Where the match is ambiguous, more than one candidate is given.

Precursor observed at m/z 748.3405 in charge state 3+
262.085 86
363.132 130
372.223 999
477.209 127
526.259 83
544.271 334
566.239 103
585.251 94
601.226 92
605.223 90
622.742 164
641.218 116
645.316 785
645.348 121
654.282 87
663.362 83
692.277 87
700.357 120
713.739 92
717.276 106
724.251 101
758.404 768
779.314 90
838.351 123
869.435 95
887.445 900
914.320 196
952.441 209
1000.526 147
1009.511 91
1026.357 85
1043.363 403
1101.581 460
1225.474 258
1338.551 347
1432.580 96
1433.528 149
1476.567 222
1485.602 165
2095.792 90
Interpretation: M[+15.9949]NTYDTGDEVTLEITGDPGAK (0.99)
Mods: oxidation on M1
Molecular formula: C93H147N23O39S
Monoisotopic mass: 2241.9947 Da
Mass error: +2.2 ppm
Explained intensity: 72%
Bonds covered: 12 of 20
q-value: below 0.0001
Order taken from the database: M1-N2, Y4-D5, T6-D8, G16-D17, P18-K21
Explained peaks: 262.09 = b2, 363.13 = b3, 372.22 = y4, 526.26 = y6-H2O, 544.27 = y6, 641.22 = b5, 645.32 = y7, 724.25 = b6-H2O, 758.40 = y8, 869.44 = y9-H2O, 887.45 = y9, 914.32 = b8, 1000.53 = y10, 1043.36 = b9, 1101.58 = y11, 1225.47 = b11-H2O, 1338.55 = b12-H2O, 1485.60 = b13

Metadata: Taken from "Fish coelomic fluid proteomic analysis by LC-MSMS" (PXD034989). For digestion, trypsin was used. These spectra were measured on timsTOF Pro.